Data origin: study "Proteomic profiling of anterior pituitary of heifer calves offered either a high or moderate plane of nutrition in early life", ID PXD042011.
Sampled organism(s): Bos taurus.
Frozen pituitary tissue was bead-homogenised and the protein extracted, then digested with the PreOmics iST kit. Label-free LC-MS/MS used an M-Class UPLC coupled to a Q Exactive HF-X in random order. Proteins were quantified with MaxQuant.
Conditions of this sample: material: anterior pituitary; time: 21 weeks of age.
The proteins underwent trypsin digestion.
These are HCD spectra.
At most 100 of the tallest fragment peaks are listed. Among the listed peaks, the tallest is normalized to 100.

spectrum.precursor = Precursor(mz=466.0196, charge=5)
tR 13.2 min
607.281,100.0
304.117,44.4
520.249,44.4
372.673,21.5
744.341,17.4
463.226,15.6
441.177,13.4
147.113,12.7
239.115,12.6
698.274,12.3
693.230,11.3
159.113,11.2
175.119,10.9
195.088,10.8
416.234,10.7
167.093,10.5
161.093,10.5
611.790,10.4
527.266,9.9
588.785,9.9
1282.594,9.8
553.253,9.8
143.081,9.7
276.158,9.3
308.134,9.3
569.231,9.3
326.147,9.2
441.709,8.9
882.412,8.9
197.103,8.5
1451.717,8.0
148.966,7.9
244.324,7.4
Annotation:
y1 +R: 175.119
y5: 463.226
y6 +G: 520.249
y7 +S: 607.281
y8 +H: 744.341
y8^2: 372.673
y12^2: 611.790
a2: 159.113
int. GH-CO: 167.093
int. GH: 195.088
int. TH: 239.115
int. STH-H2O: 308.134
int. STH: 326.147
int. STHD: 441.177
Leading candidate: VSTHDQELGHLNNHHSGGGSSR (fairly high, 90%)
Theoretical neutral mass: 2325.0595 Da | Mass error: +0.9 ppm | Species: Bos taurus | Neutral mass: 2325.062 Da